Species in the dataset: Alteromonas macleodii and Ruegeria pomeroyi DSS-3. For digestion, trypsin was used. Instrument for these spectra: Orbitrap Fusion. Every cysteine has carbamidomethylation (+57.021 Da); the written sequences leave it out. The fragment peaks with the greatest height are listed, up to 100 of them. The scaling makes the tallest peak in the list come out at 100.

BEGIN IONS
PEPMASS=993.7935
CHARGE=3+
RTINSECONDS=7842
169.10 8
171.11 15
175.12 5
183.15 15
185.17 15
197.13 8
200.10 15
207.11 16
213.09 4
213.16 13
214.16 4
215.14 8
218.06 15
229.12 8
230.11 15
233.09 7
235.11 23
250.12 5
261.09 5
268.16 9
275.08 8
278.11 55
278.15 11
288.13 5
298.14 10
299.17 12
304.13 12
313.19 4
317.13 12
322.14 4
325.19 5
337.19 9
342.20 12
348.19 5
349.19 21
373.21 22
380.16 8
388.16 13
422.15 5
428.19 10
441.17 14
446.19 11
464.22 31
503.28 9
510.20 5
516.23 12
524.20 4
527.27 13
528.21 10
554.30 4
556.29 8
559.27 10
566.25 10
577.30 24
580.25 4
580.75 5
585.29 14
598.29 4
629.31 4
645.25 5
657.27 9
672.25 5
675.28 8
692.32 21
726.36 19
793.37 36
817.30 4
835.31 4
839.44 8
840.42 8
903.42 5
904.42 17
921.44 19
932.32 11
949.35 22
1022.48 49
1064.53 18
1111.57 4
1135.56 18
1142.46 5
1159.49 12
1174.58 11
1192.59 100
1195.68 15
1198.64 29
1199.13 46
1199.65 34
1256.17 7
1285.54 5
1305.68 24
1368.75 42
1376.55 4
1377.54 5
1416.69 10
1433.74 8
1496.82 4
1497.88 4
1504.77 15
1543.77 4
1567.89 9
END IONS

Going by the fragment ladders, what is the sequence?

Neutral mass 2978.359 Da (precursor m/z 993.7935, 3+).

The y series goes from the C-terminus, and its starting value is water plus a proton (19.018):
y2 278.15: +259.13 = a gap that could be K + M
y3 349.19: +71.04 = A
y4 464.22: +115.03 = D
y5 577.30: +113.08 = L/I
y6 692.32: +115.02 = D
y7 793.37: +101.05 = T
y8 921.44: +128.07 = Q
y9 1022.48: +101.04 = T
y10 1135.56: +113.08 = L/I
y11 1192.59: +57.03 = G
y12 1305.68: +113.09 = L/I
y13 1433.74: +128.06 = Q
y14 1504.77: +71.03 = A
Remaining mass between the last y ion and MH+: 1474.60 = a gap, left open

b ions read from the N-terminal end; the starting point is a proton (1.007):
b2 278.11: +277.10 = a gap that could be N + Y
b3 441.17: +163.06 = Y
b4 528.21: +87.04 = S
b5 675.28: +147.07 = F
b6 835.31: +160.03 = C(+57.02)
b7 949.35: +114.04 = N
b9 1159.49: +210.14 = a gap that could be L/I + P
b11 1376.55: +217.06 = a gap that could be C(+57.02) + G

Between the cleavages of b 1376.55 and y 1504.77, by the precursor mass: 99.05 = V

The steps fix [gap 277.10]YSFCN[gap 210.14][gap 217.06]VAQLGLTQTDLDA[gap 259.13], where a mass stands for residues that they leave open. L = Leu or Ile.

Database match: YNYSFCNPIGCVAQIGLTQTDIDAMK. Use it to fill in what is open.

277.10 Da is YN, whose residues add up to 277.106.
210.14 Da is PI, whose residues add up to 210.137.
217.06 Da is GC(cam), whose residues add up to 217.052.
259.13 Da is MK, whose residues add up to 259.135.
Peptide mass: 2978.361 Da (calculated).

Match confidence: 99%
Fragment ions: y(2)+ = 278.15, y(3)+ = 349.19, y(4)+ = 464.22, y(5)+ = 577.30, y(6)+ = 692.32, y(7)+ = 793.37, y(8)+ = 921.44, y(9)+ = 1022.48, y(10)+ = 1135.56, y(11)+ = 1192.59, y(12)+ = 1305.68, y(13)+ = 1433.74, y(14)+ = 1504.77, b(2)+ = 278.11, b(3)+ = 441.17, b(4)+ = 528.21, b(5)+ = 675.28, b(6)+ = 835.31, b(7)+ = 949.35, b(9)+ = 1159.49, b(11)+ = 1376.55, y(8)-H2O+ = 903.42, y(8)-NH3+ = 904.42, y(11)-H2O+ = 1174.58, y(13)-NH3+ = 1416.69, y(20)-NH3++ = 1064.53, b(2)-NH3+ = 261.09, b(4)-H2O+ = 510.20, b(5)-H2O+ = 657.27, b(6)-H2O+ = 817.30, b(7)-NH3+ = 932.32, b(9)-NH3+ = 1142.46, a(2)+ = 250.12, int IG = 171.11, int LT-H2O = 197.13, int AQ = 200.10, int SF-CO = 207.11, int LT = 215.14, int GC = 218.06, int DI = 229.12, int TQ = 230.11, int SF = 235.11, int PIG = 268.16, int CN = 275.08, int VAQ = 299.17, int AQI = 313.19, int GCV = 317.13, int NPI = 325.19, int GCVA = 388.16, int FCN = 422.15, int PIGC = 428.19, int TQTD = 446.19, int PIGCV = 527.27, b(11)+ iso1 = 1377.54